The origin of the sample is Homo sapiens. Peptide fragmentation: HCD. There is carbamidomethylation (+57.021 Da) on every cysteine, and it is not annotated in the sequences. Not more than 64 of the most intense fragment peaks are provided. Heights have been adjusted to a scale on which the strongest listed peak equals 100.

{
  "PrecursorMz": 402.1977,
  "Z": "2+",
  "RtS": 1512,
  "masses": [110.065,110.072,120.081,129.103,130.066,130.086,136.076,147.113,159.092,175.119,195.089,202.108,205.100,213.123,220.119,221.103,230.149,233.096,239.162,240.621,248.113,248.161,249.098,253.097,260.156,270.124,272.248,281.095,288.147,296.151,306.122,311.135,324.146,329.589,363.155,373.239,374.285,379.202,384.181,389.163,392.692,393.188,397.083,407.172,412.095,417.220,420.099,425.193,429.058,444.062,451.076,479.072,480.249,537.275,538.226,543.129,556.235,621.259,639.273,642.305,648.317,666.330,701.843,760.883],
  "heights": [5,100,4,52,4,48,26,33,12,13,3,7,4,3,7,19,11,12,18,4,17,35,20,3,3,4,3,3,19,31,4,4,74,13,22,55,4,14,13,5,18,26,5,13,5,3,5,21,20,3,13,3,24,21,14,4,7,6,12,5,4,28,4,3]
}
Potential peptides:
  HWTMTK	0.98
Molecular formula: C36H54N10O9S
Theoretical neutral mass: 802.3796 Da
Precursor mass error: +1.6 ppm
Bond coverage: 5 of 5
Protein: Transcription intermediary factor 1-beta (TRIM28, Q13263)
Position in protein: 332-337
Observed mass: 802.381 Da
Peak identities:
- imm H, 110.07
- y1-18, 129.10
- y1-17, 130.09
- y1, 147.11
- imm W, 159.09
- int TM-28, 205.10
- y2-18, 230.15
- int TM, 233.10
- y2, 248.16
- a2, 296.15
- b2, 324.15
- y3, 379.20
- p-18^2, 393.19
- b3, 425.19
- y4, 480.25
- b4-18, 538.23
- b4, 556.24
- b5-18, 639.27
- y5-18, 648.32
- y5, 666.33